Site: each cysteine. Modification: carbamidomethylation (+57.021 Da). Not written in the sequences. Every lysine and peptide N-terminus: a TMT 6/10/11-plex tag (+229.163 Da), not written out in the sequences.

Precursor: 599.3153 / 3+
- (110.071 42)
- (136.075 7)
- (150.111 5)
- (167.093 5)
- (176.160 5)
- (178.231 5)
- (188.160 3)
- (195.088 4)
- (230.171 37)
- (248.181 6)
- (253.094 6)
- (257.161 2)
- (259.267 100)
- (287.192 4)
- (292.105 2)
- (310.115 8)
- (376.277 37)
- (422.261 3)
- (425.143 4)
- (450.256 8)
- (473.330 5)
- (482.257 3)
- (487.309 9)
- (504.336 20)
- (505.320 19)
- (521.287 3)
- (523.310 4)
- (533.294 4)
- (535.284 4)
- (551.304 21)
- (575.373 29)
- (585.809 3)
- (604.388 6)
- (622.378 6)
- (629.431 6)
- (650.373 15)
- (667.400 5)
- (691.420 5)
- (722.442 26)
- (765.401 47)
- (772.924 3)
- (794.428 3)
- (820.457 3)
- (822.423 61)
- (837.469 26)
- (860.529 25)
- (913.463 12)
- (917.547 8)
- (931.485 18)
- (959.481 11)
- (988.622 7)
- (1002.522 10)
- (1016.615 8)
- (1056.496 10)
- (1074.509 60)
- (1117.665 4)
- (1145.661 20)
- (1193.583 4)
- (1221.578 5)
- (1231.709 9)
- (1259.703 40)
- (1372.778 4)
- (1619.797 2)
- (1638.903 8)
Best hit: GYTVDGHDFAQK
Confidence in the match: 99%
Error: -3.7 ppm
Cleavages seen: 11 of 11
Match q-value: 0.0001
Species: Bacillus subtilis
Observed mass: 1794.924 Da
Order not shown by the fragments: none
Assigned peaks: imm H at 110.071 | imm Y at 136.075 | int(GH-CO) at 167.093 | int(GH) at 195.088 | intact tag at 230.171 | int(HD) at 253.094 | b1 at 287.192 | int(DGH) at 310.115 | y1 at 376.277 | a2 at 422.261 | int(DGHD) at 425.143 | b2 at 450.256 | y2-NH3 at 487.309 | y2 at 504.336 | a3 at 523.310 | b3-H2O at 533.294 | b3 at 551.304 | y3 at 575.373 | a4 at 622.378 | b4 at 650.373 | y4 at 722.442 | b5 at 765.401 | a6 at 794.428 | b6 at 822.423 | y5 at 837.469 | a7 at 931.485 | b7 at 959.481 | b8-H2O at 1056.496 | b8 at 1074.509 | a9 at 1193.583 | b9 at 1221.578

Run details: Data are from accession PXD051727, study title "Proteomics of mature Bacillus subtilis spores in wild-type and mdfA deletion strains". Origin (species): Bacillus subtilis PY79. Digestion enzyme: trypsin. Spectrometer: Orbitrap Fusion.